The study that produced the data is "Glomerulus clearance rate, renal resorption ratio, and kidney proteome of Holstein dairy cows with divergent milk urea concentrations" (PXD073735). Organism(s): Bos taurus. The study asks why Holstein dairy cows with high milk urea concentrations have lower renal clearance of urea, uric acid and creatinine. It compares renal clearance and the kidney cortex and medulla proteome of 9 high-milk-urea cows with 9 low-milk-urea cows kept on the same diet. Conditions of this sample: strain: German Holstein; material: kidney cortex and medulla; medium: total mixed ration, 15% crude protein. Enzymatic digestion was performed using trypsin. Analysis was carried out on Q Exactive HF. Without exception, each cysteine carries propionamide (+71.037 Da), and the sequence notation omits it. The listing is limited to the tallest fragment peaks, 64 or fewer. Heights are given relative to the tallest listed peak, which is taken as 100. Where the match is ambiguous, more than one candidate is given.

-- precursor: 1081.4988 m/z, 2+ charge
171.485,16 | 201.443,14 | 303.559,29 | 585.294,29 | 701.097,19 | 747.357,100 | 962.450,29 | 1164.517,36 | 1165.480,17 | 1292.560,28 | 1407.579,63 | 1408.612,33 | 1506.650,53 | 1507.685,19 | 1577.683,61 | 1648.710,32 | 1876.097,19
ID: ASGVAQAAVDQSDSQPSEASTR (fairly confident)
Mods: none
Mass error: -2.4 ppm
Share of listed intensity explained: 72%
Bond coverage: 8 of 21
Organism: Bos taurus
Cleavage: one end was not made by the enzyme
Fragment assignments:
mz,ion
747.357,y7
1407.579,y13
1577.683,y15
1506.650,y14
1164.517,y11
1648.710,y16
962.450,y9
585.294,b7
1292.560,y12